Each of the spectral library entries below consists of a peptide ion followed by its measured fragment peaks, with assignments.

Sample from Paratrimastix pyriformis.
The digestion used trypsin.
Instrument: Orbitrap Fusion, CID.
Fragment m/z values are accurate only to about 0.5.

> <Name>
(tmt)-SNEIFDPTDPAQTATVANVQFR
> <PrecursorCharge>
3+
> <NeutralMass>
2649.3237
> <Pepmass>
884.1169
          mz      rel_int   annotation
       950.4         1.00    b16-H2O++
       935.8         0.72
      1101.6         0.69
       734.4         0.59           y6
      1248.8         0.38           b9
       850.5         0.33
      1249.9         0.29   b9 isotope
       663.4         0.27           y5
       934.5         0.27           y8
       872.7         0.26
       693.3         0.23
       735.6         0.23   y6 isotope
       859.0         0.23
       824.0         0.22
       849.8         0.22
       994.9         0.19        b17++
       900.8         0.19
       814.7         0.18
       702.1         0.18        y13++
       450.3         0.17           y3
       820.4         0.16           b5
       833.5         0.14           y7
       664.5         0.14   y5 isotope
      1005.6         0.12           y9
       673.4         0.12           b4
       823.2         0.11
       909.8         0.10        b15++
       549.4         0.10           y4
      1239.2         0.10
      1106.7         0.09          y10
       834.5         0.08   y7 isotope
      1165.6         0.08
       322.3         0.08           y2
      1006.7         0.07   y9 isotope
      1107.8         0.07  y10 isotope
       821.5         0.06   b5 isotope
      1133.7         0.06
       451.3         0.05   y3 isotope
       297.3         0.05
      1416.8         0.04          b11
       941.4         0.04
       866.6         0.04
       985.8         0.04
       610.3         0.04
      1134.8         0.04
      1092.6         0.04
       959.5         0.04
      1417.8         0.04  b11 isotope
       717.7         0.04
       552.3         0.03
       764.3         0.03
       560.2         0.03           b3
       709.1         0.03        b11++
       759.7         0.03
       865.4         0.03
      1089.6         0.03      y10-NH3
       674.4         0.03   b4 isotope
       750.6         0.03    y14-H2O++
       891.9         0.03
      1088.7         0.03      y10-H2O
       773.4         0.03
      1403.0         0.03
       609.0         0.03
       988.8         0.03
ID confidence: high

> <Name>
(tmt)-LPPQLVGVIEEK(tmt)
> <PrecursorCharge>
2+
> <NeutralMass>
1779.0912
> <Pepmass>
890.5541
          mz      rel_int   annotation
       719.4         1.00        y11++
      1438.1         0.48          y11
       903.6         0.14           y6
       343.3         0.10           b1
       747.4         0.07           y4
       505.2         0.05           y2
      1002.7         0.05           y7
       869.2         0.05
       315.4         0.04           a1
      1341.0         0.04          y10
       634.4         0.04           y3
       877.6         0.04           b6
       778.4         0.04           b5
       376.3         0.03           y1
      1276.0         0.03          b10
      1622.1         0.03
       535.2         0.03
       881.5         0.02 parent-H2O++
       691.4         0.02
      1147.0         0.02           b9
       436.2         0.02
       879.4         0.02
      1405.0         0.02          b11
      1115.8         0.02           y8
      1033.6         0.02           b8
       665.6         0.02
      1623.0         0.02
       670.7         0.02
       721.4         0.02
       804.6         0.02
      1243.8         0.02
      1626.0         0.02
      1551.1         0.01
      1003.8         0.01   y7 isotope
       789.2         0.01
       846.8         0.01
      1440.7         0.01
       759.2         0.01
       874.3         0.01
      1624.9         0.01
       872.1         0.01
       933.4         0.01
      1011.0         0.01
       710.7         0.01
       507.3         0.01
       878.4         0.01   b6 isotope
       592.3         0.01
ID confidence: high

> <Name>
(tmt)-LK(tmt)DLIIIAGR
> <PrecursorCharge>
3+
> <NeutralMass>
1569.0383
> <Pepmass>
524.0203
          mz      rel_int   annotation
       408.3         1.00         b3++
       708.1         0.57
       755.5         0.31           y7
       464.8         0.26         b4++
       577.9         0.25         b6++
       707.1         0.14
       415.5         0.14
       634.5         0.14         b7++
       706.5         0.12
       507.5         0.10
       518.0         0.09 parent-H2O+++
       614.5         0.08         y9++
       669.9         0.08         b8++
       698.3         0.07
       642.4         0.07           y6
       670.9         0.07
       699.4         0.07
       230.2         0.05
       756.6         0.05   y7 isotope
       740.5         0.04
       529.3         0.03           y5
       416.4         0.03
       175.2         0.03           y1
       660.4         0.03
       372.3         0.02
       350.8         0.02         b2++
       343.4         0.02           b1
       465.5         0.02
       870.6         0.02           y8
       286.1         0.02
       360.0         0.02
       359.3         0.02
       336.8         0.02
       515.0         0.02
       541.0         0.02
       315.4         0.02
       503.6         0.02
       577.3         0.01
       671.6         0.01
       303.3         0.01
       741.5         0.01
       376.3         0.01
       414.5         0.01
       158.1         0.01
       489.2         0.01
       490.4         0.01
       704.4         0.01
       633.6         0.01
       563.8         0.01
       725.5         0.01
       417.3         0.01
       627.3         0.01
       643.3         0.01   y6 isotope
ID confidence: high

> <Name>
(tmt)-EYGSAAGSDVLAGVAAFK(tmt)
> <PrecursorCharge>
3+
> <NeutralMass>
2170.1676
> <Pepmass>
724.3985
          mz      rel_int   annotation
       789.7         1.00        b15++
       825.2         0.84 b16++ or y16++
       754.2         0.63        b14++
       523.4         0.47           y2
       594.3         0.34           y3
       898.8         0.29        b17++
       665.4         0.25           y4
       376.3         0.21           y1
       640.5         0.19        b11++
       705.0         0.17
       704.2         0.15        b13++
       524.4         0.14   y2 isotope
       666.6         0.12
       583.9         0.12        b10++
       675.7         0.12        b12++
       595.4         0.11   y3 isotope
       676.4         0.11
       821.5         0.08           y6
       377.3         0.05   y1 isotope
       522.6         0.04
       822.5         0.04   y6 isotope
       808.4         0.03           b6
       892.7         0.03           y7
       826.6         0.03
       737.4         0.03           b5
       764.4         0.02           y5
      1067.5         0.02           b9
       755.7         0.02
       900.4         0.02
      1166.5         0.02
       631.2         0.02
       647.4         0.02
       505.4         0.02
      1167.5         0.02
       375.7         0.02
       816.6         0.02
       809.5         0.01   b6 isotope
       745.1         0.01
      1279.6         0.01          b11
       739.9         0.01
      1280.7         0.01  b11 isotope
       695.7         0.01
       641.6         0.01
      1068.5         0.01   b9 isotope
       534.3         0.01
       576.2         0.01
       359.3         0.01
       765.6         0.01   y5 isotope
       791.8         0.01
       954.9         0.01
       823.7         0.01
       600.3         0.01
      1351.7         0.01
       632.0         0.01
       525.7         0.01
       643.3         0.01
ID confidence: high